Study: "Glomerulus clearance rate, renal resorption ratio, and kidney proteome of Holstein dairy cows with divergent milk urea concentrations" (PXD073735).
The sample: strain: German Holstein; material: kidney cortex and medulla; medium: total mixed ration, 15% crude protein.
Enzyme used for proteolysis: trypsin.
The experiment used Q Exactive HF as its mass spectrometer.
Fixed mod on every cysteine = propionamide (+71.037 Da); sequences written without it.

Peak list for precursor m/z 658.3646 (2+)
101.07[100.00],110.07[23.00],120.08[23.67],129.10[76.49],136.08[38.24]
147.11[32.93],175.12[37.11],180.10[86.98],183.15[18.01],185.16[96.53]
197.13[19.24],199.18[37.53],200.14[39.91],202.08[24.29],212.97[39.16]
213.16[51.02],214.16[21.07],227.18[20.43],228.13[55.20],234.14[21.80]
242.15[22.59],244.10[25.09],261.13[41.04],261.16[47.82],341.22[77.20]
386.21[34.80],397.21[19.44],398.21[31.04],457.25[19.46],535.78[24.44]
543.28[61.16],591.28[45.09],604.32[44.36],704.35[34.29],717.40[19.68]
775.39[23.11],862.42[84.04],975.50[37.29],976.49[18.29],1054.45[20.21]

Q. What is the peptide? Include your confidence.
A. LVQISALSDQNK (high, 99%)

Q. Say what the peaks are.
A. 101.07 -> imm Q, 129.10 -> y1-H2O, 147.11 -> y1, 185.16 -> a2, 213.16 -> b2, 261.16 -> y2, 341.22 -> b3, 543.28 -> y10-H2O 2+, 591.28 -> y5, 704.35 -> y6, 775.39 -> y7, 862.42 -> y8, 975.50 -> y9

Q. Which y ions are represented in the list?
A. y1, y2, y5, y6, y7, y8 and y9.

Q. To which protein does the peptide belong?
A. Rho GTPase activating protein 1 (ARHGAP1, A0AAA9SMB1), residues 385 to 396.

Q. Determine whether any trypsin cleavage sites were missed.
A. It has none.